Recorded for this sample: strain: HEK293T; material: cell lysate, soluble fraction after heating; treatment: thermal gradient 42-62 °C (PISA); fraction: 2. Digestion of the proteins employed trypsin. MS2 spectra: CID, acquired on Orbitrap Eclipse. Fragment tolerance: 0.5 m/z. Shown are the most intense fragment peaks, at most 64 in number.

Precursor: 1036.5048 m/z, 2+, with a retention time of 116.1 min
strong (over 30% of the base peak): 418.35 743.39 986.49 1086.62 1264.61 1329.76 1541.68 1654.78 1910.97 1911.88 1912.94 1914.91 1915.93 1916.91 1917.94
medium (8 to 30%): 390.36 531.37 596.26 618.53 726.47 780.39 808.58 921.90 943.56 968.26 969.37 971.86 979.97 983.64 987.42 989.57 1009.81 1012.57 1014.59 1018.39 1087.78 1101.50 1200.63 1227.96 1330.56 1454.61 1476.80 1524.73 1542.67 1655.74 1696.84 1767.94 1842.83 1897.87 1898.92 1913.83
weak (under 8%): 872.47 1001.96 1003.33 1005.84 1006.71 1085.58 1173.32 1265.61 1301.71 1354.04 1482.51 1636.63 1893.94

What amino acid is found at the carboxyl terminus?
Arginine, symbol R.

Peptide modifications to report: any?
Yes, list a TMTpro tag on the N-terminus and oxidation to kynurenine on W4.

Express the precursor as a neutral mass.
Using (m/z − 1.00728) × 2, the mass is 2070.995 Da.

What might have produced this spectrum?
(tmtpro)-LISW(kyn)YDNEFGYSNR (fairly high)

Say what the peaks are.
986.49 -> y(8), 1086.62 -> b(6), 1541.68 -> y(12), 1654.78 -> y(13), 1329.76 -> b(8), 418.35 -> b(1), 743.39 -> y(6), 1264.61 -> y(10), 1101.50 -> y(9), 531.37 -> b(2), 1454.61 -> y(11), 1476.80 -> b(9), 808.58 -> b(4), 1898.92 -> b(13) isotope, 596.26 -> y(5), 969.37 -> y(8)-NH3, 987.42 -> y(8) isotope, 1696.84 -> b(11), 1655.74 -> y(13) isotope, 1897.87 -> b(13), 390.36 -> a(1), 1087.78 -> b(6) isotope, 1524.73 -> y(12)-NH3, 618.53 -> b(3), 1542.67 -> y(12) isotope, 1200.63 -> b(7), 1330.56 -> b(8) isotope, 943.56 -> a(5), 726.47 -> y(6)-NH3, 1265.61 -> y(10) isotope, 872.47 -> y(7), 1301.71 -> a(8), 1636.63 -> y(13)-H2O

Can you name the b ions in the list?
b1, b2, b3, b4, b6, b7, b8, b9, b11 and b13.

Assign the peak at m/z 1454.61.
The identity of the m/z 1454.61 peak is y(11): the last 11 residues (WYDNEFGYSNR), charge 1+.

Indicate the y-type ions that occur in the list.
y5, y6, y7, y8, y9, y10, y11, y12 and y13.